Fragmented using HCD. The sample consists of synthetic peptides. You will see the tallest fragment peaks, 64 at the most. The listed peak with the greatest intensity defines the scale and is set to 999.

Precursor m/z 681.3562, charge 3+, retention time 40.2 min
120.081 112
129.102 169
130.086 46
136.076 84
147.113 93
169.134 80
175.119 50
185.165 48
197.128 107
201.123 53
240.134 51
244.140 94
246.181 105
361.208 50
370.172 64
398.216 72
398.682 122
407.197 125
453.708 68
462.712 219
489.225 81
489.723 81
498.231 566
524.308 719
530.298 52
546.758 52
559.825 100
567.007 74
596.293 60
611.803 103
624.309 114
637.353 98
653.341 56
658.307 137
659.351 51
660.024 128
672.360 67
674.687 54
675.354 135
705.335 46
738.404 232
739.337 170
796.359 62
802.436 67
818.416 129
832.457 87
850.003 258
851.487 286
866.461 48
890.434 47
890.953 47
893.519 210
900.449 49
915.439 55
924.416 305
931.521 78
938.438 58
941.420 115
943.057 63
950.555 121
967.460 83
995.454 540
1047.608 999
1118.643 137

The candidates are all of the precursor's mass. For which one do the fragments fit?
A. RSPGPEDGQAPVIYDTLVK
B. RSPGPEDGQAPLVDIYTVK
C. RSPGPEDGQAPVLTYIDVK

Candidate C. The matched b and y ions number 22 for A, 20 for B and 24 for C.

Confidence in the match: 0.99
Interpreted peaks: 129.102 y(1)-H2O | 130.086 y(1)-NH3 | 136.076 immonium Y | 147.113 y(1) | 169.134 int PV-CO | 197.128 int PV | 244.140 b(2) | 246.181 y(2) | 361.208 y(3) | 370.172 b(7) 2+ | 398.216 b(4) | 398.682 b(8) 2+ | 453.708 b(9)-H2O 2+ | 462.712 b(9) 2+ | 489.225 b(10)-H2O 2+ | 489.723 b(10)-NH3 2+ | 498.231 b(10) 2+ | 524.308 y(9) 2+ | 546.758 b(11) 2+ | 559.825 y(10) 2+ | 596.293 b(12) 2+ | 624.309 b(6) | 637.353 y(5) | 675.354 p-H2O 3+ | 738.404 y(6) | 739.337 b(7) | 796.359 b(8) | 851.487 y(7) | 890.434 b(17)-NH3 2+ | 890.953 y(17)-H2O 2+ | 924.416 b(9) | 950.555 y(8) | 967.460 a(10) | 995.454 b(10) | 1047.608 y(9) | 1118.643 y(10)